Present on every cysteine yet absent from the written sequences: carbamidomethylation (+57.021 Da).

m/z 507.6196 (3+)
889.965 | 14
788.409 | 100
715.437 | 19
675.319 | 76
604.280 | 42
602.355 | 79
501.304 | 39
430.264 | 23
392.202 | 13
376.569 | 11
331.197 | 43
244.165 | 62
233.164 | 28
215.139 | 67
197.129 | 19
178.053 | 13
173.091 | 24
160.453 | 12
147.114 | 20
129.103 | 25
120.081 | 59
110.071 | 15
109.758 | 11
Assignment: EIGGAHGALITAVSPK
Confidence: 90%
Mods: none
Formula: C67H113N19O21
Calculated mass: 1519.8358 Da
Share of listed intensity explained: 78%
Bond coverage: 7 of 15
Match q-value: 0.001
Neutral mass: 1519.837 Da
Residues whose order the peaks leave open: E1-L9
Peak assignments:
  110.071 Imm-H
  129.103 y1-H2O
  147.114 y1
  173.091 internal TA
  215.139 a2
  244.165 y2
  331.197 y3
  430.264 y4
  501.304 y5
  602.355 y6
  604.280 b7-H2O
  675.319 b8-H2O
  715.437 y7
  788.409 b9-H2O

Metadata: Species in the dataset: Pseudomonas aeruginosa and Achromobacter xylosoxidans. The study examines how interaction with Achromobacter xylosoxidans reduces the virulence of Pseudomonas aeruginosa, using label-free proteomics. Proteolysis was carried out with trypsin. The measurements were made on Q Exactive HF.